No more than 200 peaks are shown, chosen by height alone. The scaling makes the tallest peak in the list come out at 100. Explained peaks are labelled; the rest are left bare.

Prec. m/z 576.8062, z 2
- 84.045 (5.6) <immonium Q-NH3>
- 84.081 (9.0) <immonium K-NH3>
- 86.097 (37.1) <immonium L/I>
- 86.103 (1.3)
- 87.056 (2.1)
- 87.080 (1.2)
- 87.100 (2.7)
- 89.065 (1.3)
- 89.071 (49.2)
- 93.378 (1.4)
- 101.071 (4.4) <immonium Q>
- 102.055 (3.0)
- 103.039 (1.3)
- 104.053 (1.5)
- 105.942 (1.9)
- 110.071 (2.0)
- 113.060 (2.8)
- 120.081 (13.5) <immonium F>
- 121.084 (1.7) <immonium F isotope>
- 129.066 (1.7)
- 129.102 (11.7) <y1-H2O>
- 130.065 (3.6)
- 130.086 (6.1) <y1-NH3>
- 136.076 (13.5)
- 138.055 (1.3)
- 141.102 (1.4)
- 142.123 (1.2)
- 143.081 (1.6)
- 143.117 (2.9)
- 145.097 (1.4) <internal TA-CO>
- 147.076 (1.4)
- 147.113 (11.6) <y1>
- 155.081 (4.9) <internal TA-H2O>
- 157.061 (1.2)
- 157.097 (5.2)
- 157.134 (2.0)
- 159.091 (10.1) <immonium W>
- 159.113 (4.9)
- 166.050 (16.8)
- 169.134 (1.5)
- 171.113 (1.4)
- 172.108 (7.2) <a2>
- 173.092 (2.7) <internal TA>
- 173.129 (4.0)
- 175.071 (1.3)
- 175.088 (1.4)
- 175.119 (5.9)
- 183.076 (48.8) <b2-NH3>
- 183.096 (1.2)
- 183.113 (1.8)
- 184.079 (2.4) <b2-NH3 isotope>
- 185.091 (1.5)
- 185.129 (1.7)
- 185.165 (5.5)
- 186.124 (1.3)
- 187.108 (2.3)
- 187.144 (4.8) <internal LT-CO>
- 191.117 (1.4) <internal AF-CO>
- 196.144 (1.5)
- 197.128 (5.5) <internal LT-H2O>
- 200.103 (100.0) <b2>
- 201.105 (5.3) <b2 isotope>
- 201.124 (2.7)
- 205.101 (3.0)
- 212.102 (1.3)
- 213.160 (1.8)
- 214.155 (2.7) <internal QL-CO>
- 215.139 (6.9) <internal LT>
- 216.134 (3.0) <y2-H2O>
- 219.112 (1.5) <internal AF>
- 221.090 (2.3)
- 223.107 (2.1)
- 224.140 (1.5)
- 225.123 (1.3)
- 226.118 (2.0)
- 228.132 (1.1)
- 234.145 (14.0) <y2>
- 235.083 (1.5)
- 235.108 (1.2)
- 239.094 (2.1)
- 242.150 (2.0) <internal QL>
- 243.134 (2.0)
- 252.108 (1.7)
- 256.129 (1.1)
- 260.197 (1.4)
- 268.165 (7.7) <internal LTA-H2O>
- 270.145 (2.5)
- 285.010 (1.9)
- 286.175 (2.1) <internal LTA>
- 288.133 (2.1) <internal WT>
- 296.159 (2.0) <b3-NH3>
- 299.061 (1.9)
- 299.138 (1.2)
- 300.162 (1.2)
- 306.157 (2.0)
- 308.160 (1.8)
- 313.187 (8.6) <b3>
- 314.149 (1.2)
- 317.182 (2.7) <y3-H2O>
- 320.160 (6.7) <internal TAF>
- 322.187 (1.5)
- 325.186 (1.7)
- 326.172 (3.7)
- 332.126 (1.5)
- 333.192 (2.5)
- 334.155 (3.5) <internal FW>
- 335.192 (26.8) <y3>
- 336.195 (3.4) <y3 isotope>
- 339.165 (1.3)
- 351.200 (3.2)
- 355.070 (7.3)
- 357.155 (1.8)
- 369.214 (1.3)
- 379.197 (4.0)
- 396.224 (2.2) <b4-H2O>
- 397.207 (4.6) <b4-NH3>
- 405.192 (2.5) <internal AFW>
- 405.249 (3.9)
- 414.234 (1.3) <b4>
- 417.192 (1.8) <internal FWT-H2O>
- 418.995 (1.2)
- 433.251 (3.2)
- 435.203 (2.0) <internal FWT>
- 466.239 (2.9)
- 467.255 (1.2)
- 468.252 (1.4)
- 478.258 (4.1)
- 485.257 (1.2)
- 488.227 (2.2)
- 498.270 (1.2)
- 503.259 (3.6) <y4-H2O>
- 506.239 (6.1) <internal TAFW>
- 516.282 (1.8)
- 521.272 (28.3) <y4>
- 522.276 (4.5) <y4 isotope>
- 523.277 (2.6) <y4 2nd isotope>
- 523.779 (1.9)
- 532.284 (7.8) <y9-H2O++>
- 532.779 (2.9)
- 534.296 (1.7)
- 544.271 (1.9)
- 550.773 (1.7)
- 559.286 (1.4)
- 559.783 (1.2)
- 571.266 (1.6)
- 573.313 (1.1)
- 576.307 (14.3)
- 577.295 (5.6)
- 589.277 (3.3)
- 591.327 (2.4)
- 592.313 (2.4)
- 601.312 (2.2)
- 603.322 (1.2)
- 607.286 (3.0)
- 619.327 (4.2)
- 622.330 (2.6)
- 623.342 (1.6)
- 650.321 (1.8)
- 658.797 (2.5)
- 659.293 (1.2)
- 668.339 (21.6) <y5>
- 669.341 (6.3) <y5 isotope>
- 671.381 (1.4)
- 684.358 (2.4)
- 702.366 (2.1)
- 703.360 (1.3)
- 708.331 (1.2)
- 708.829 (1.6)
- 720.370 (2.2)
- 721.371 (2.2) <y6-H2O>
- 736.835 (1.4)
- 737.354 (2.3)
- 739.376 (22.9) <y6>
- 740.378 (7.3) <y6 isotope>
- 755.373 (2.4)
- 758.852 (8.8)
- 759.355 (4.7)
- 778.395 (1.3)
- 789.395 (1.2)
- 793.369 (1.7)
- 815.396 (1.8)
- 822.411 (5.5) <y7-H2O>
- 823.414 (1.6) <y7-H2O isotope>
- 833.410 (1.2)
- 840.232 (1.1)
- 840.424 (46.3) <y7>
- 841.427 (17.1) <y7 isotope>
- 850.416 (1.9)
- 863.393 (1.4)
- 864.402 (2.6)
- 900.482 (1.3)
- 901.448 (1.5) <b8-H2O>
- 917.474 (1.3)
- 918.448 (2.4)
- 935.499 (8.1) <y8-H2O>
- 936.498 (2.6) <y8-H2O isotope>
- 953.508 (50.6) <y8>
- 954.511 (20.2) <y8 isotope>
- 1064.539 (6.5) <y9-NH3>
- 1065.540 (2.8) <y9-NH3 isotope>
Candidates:
* AQLTAFWTSK | 99%
Molecular formula: C54H81N13O15
Explained intensity: 65%
Backbone bonds with an ion: 8 of 9
Protein: Peptidase, M16 family (PBR_1208, D8DZ96)
Taxon: Segatella baroniae
Order taken from the database: A1-Q2

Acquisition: In terms of species, the sample is from Segatella baroniae B14. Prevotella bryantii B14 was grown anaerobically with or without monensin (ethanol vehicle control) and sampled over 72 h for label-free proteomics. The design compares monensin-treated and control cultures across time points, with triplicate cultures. Recorded for this sample: strain: B14; material: cells; medium: M2-B. Peptides were generated by digestion with trypsin. Acquisition: HCD on Q Exactive HF.